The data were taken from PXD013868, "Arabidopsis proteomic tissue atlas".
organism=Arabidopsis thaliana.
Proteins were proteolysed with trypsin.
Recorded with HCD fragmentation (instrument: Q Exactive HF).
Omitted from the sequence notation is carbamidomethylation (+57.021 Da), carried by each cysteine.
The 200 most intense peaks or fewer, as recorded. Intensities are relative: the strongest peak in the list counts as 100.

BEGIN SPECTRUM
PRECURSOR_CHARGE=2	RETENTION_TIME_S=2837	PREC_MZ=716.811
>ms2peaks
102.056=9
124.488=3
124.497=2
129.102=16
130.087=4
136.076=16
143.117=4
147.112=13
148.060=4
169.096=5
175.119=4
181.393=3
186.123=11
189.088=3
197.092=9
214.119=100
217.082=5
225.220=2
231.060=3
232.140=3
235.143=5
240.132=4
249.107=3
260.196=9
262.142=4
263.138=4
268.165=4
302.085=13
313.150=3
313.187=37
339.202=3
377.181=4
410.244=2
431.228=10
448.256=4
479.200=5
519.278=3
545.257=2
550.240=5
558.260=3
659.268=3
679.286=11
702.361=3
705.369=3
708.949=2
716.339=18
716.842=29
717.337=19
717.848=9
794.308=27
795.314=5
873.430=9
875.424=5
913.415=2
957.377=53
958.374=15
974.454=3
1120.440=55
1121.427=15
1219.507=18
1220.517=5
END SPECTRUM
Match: VNVYYN[Deamidated]EASCGR
Posterior probability: 99%
Lower-ranked matches: none in contention
Molecular formula: C60H89N17O22S
Calculated mass: 1431.6089 Da
Explained intensity: 61%
Bond coverage: 9 of 11
Precursor neutral mass: 1431.607 Da
Peak annotations:
102.056,Imm-E
136.076,Imm-Y
175.119,y1
186.123,a2
197.092,b2-NH3
214.119,b2
232.140,y2
235.143,int VY-CO
263.138,int VY
313.187,b3
377.181,int NVY
479.200,y4
550.240,y5
679.286,y6
794.308,y7
795.314,y7 13C
957.377,y8
958.374,y8 13C
1120.440,y9
1219.507,y10
1220.517,y10 13C